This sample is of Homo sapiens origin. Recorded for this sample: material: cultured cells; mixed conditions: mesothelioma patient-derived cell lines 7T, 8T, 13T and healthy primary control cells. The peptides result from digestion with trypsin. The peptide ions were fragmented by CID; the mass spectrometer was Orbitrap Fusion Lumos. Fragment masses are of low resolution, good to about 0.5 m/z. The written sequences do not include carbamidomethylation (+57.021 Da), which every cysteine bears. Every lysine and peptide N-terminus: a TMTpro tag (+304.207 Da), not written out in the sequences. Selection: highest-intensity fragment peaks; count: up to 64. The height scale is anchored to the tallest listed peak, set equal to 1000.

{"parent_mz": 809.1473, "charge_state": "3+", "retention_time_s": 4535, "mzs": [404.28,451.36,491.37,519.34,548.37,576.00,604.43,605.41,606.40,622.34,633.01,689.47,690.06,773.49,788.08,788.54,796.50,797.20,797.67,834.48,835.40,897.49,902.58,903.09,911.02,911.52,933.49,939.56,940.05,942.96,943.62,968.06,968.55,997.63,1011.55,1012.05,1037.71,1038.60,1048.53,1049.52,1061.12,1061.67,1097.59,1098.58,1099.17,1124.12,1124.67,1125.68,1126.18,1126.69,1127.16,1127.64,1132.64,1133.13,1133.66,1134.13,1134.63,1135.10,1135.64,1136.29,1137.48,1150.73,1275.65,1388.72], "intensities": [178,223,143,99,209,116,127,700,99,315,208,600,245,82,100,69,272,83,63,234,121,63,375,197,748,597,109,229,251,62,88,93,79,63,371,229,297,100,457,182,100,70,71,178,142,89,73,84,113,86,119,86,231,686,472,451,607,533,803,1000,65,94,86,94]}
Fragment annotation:
451.36  y(1)+
548.37  y(2)+
605.41  y(3)+
1037.71  y(4)+
519.34  y(4)++
1150.73  y(5)+
576.00  y(5)++
633.01  y(6)++
689.47  y(7)++
796.50  y(9)++
902.58  y(11)++
968.06  y(12)++
1011.55  y(13)++
404.28  b(1)+
491.37  b(2)+
622.34  b(3)+
834.48  b(5)+
933.49  b(6)+
1048.53  b(7)+
1275.65  b(9)+
1388.72  b(10)+
911.02  b(11)++
939.56  b(12)++
604.43  b(3)-H2O+
606.40  y(3)+ isotope
835.40  b(5)+ isotope
1038.60  y(4)+ isotope
1049.52  b(7)+ isotope
Best match: VSMPDVDLNLKGPK (0.99)
PTMs: only the fixed ones | Error: -1.3 ppm | Intensity explained: 45% | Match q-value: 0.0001 | Neutral mass: 2424.420 Da | Residues the ladder does not order: P4-D5